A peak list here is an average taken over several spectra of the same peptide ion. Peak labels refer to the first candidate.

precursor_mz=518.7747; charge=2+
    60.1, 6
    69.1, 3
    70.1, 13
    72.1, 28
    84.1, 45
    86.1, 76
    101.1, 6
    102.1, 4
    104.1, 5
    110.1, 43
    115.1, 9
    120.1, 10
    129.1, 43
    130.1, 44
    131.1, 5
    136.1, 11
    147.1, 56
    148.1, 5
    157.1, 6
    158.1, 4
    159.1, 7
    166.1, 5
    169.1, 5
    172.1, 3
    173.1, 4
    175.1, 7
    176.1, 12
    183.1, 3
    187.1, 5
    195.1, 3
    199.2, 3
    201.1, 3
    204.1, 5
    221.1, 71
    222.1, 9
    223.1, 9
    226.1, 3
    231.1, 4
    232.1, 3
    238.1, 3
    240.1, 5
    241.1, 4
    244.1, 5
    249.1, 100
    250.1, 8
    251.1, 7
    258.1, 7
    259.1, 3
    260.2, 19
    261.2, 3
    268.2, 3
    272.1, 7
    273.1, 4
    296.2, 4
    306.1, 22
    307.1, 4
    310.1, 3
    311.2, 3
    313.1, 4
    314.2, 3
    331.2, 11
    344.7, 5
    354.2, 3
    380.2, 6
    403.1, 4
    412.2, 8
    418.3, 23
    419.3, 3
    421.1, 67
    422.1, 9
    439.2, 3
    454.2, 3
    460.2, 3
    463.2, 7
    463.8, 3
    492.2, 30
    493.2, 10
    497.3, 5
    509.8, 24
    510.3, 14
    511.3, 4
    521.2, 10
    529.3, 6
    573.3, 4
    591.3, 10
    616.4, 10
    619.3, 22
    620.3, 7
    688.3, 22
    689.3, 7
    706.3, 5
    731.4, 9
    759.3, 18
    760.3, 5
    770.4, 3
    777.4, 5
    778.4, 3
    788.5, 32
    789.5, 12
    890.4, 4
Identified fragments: 147.1 = y(1), 260.2 = y(2), 331.2 = y(3), 418.3 = y(4), 616.4 = y(6), 731.4 = y(7), 788.5 = y(8), 249.1 = b(2), 306.1 = b(3), 421.1 = b(4), 619.3 = b(6), 706.3 = b(7), 777.4 = b(8), 890.4 = b(9), 129.1 = y(1)-H2O, 130.1 = y(1)-NH3, 770.4 = y(8)-H2O, 231.1 = b(2)-H2O, 403.1 = b(4)-H2O, 688.3 = b(7)-H2O, 759.3 = b(8)-H2O, 84.1 = a(1), 221.1 = a(2), 492.2 = a(5), 591.3 = a(6), 509.8 = prec-H2O²⁺, 72.1 = immonium V, 86.1 = immonium L/I, 110.1 = immonium H, 419.3 = y(4) isotope, 422.1 = b(4) isotope, 620.3 = b(6) isotope, 778.4 = b(8) isotope, 789.5 = y(8) isotope
Candidate sequences:
#1 Q[-17.0265]HGDVVSAIK, 0.99
Modified residues: cyclisation to pyroglutamate on Q1; Calculated mass: 1035.5349 Da; From protein: Na(+)/H(+) exchange regulatory cofactor NHE-RF1 (Nherf1, Q9JJ19); Residues the ladder does not order: Q1-H2

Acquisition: The specimen is from Rattus norvegicus. Fragmentation type: CID. MS2 resolution: low (0.5 m/z tolerance).